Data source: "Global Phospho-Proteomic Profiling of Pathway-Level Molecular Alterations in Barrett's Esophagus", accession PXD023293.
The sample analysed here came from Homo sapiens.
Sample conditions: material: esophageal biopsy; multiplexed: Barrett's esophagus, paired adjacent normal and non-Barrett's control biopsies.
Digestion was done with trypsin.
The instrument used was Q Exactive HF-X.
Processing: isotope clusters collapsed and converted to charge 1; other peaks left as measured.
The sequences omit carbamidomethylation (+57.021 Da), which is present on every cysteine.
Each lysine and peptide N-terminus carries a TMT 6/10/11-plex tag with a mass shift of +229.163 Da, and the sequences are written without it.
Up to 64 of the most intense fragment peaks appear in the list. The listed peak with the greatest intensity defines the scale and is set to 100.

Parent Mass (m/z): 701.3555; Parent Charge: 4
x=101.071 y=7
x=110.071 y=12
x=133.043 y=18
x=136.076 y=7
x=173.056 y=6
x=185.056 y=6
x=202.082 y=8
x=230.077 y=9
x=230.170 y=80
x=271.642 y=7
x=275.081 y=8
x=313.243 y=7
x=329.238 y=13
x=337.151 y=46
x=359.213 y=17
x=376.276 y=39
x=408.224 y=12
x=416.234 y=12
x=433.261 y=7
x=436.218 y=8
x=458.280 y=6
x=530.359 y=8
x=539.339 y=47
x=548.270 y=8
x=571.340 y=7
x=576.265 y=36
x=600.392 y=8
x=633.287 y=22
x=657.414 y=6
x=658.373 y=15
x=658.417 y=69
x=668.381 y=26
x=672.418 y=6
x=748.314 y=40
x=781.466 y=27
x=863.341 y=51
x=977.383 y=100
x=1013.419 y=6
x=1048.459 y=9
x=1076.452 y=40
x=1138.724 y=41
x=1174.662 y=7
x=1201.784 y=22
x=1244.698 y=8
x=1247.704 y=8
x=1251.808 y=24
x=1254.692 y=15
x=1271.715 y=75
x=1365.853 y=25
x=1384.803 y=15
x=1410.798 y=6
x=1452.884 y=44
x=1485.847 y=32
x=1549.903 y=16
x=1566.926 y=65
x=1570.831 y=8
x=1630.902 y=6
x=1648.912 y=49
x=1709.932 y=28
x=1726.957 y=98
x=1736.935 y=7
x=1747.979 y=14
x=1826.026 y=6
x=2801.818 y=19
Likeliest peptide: EGCGDDNVCNSNLKLEYK (0.99)
Elemental formula: C109[13C]12H195N28[15N]3O40S2
Calculated monoisotopic mass: 2801.3933 Da
Intensity explained: 64%
Bonds covered: 17 of 17
Ion assignments:
mz,ion
977.383,b7
1726.957,y10
230.170,whole tag
1566.926,y9
863.341,b6
539.339,y2
1452.884,y8
1138.724,y5
748.314,b5
1076.452,b8
376.276,y1
576.265,b3
1709.932,y10-NH3
781.466,y4
668.381,y3
1365.853,y7
1251.808,y6
633.287,b4
133.043,imm. C(cam)
359.213,b1
1549.903,y9-NH3
416.234,b2
1048.459,a8
230.077,int. DN
548.270,a3
600.392,int. KLE
202.082,int. NS
275.081,int. CN
136.076,imm. Y
173.056,int. GD
1826.026,y11